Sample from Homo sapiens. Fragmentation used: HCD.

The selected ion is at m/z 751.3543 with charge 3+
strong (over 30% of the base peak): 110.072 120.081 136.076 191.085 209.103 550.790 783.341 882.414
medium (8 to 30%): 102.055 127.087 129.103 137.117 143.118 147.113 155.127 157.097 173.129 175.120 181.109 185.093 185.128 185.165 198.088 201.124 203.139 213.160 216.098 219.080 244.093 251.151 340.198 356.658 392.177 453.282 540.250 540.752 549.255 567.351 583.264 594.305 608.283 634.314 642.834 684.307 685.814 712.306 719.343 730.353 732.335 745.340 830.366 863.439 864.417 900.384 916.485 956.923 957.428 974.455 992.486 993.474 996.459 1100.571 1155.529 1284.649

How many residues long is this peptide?
Number of residues: 20.

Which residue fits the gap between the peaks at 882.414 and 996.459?
Taking the difference yields 114.045, in agreement with asparagine (N), residue mass 114.043.

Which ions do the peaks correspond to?
203.139 y2 +AL; 340.198 y3 +H; 453.282 y4 +I; 863.439 y8; 992.486 y9 +E; 1155.529 y10 +Y; 685.814 y12^2 +NT; 209.103 b2 +HA; 583.264 b5 +M[Oxidation]NL; 712.306 b6 +E; 356.658 b6^2; 783.341 b7 +A; 392.177 b7^2; 882.414 b8 +V; 996.459 b9 +N; 549.255 b10^2 +T; 900.384 b16^2; 956.923 b17^2 +I; 185.128 y2-18; 719.343 b7-64; 540.250 b10-18^2; 181.109 a2; 745.340 prec-18^3; 191.085 internal AM[Oxidation]-28; 198.088 internal NT-18; 216.098 internal NT; 219.080 internal AM[Oxidation]; 251.151 internal IH; 102.055 imm. E; 110.072 imm. H; 136.076 imm. Y; 540.752 b10-18^2 13C; 957.428 b17^2 13C

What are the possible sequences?
HAM[Oxidation]NLEAVNTYEGTHDIHAL (prob. 99%)

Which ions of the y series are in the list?
y2, y3, y4, y8, y9, y10 and y12.

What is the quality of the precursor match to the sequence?
Calculation gives m/z 751.3515, hence an error of +3.7 ppm.

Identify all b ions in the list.
b2, b5, b6, b7, b8, b9, b10, b16 and b17.